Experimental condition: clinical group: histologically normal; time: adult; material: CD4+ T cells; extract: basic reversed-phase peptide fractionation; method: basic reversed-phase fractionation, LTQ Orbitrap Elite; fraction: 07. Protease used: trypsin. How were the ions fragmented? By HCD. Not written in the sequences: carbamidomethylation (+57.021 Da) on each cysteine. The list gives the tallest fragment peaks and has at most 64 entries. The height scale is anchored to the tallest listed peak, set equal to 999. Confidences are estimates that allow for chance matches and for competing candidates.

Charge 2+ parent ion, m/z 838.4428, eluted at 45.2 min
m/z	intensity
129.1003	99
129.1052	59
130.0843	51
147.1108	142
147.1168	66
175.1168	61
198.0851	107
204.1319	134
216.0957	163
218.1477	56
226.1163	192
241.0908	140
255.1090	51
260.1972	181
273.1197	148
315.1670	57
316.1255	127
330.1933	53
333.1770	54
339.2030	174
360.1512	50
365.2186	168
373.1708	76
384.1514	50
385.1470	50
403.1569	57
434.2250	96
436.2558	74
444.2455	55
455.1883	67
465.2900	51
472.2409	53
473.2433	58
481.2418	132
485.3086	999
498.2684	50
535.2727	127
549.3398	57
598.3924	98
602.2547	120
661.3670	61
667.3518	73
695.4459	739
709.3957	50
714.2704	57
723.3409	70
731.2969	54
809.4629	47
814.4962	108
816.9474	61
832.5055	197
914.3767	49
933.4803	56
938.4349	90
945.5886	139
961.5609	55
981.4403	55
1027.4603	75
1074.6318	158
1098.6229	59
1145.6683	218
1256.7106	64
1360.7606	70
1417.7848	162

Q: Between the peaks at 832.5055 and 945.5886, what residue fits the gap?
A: Here the gap is 113.0831, a match for leucine or isoleucine (L/I) with its residue mass of 113.0841.

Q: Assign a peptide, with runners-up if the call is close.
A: (carb)-SQGSQAELHPLPQLK 99%

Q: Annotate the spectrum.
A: y1 (147.1108); y2 (260.1972); y4 (485.3086); y5 (598.3924); y6 (695.4459); y7 (832.5055); y8 (945.5886); y9 (1074.6318); y10 (1145.6683); y12 (1360.7606); y13 (1417.7848); y13(2+) (709.3957); b3 (316.1255); b4 (403.1569); b6 (602.2547); b7 (731.2969); b9 (981.4403); y1-NH3 (130.0843); y11-NH3 (1256.7106); b2-H2O (241.0908); b4-H2O (385.1470); b7-NH3 (714.2704); internal-QGS-H2O (255.1090); internal-QGS (273.1197); internal-LPQ (339.2030); internal-PLPQ (436.2558); internal-PLPQL (549.3398)

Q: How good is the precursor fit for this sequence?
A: Computed m/z 838.4417, giving +1.3 ppm error.

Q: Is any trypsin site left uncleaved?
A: None.

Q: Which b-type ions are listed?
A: b3, b4, b6, b7 and b9.